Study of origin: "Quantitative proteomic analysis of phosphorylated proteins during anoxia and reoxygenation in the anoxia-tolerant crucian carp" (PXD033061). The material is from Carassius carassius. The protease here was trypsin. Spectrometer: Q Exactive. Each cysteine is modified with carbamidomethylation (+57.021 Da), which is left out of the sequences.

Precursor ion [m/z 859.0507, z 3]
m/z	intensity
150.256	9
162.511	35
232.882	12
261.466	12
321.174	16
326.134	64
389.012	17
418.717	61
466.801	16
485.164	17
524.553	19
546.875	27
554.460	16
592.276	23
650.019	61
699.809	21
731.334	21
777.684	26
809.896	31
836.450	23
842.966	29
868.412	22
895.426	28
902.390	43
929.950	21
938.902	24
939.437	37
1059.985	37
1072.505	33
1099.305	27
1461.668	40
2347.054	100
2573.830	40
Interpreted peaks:
- y3, 321.17
- y9, 902.39
- y11, 1072.51
- y15, 1461.67
- y15^2+, 731.33
- y18^2+, 895.43
- y21^2+, 1059.99
- y23, 2347.05
- b3, 326.13
- y12-NH3^2+, 592.28
Proposed peptide: (+42.01)-ADPMNQSSQISSSQGLNDGHSASSK
Assignment confidence: fairly confident, 90%
Modified residues: acetylation on the N-terminus | Share of listed intensity explained: 40% | Bonds covered: 8 of 24 | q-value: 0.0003 | Neutral mass: 2574.130 Da | Order not fixed by the main ion series: A1-D2, N5-S7, S8-I10, S11-Q14, G15-L16, N17-A22, S23-K25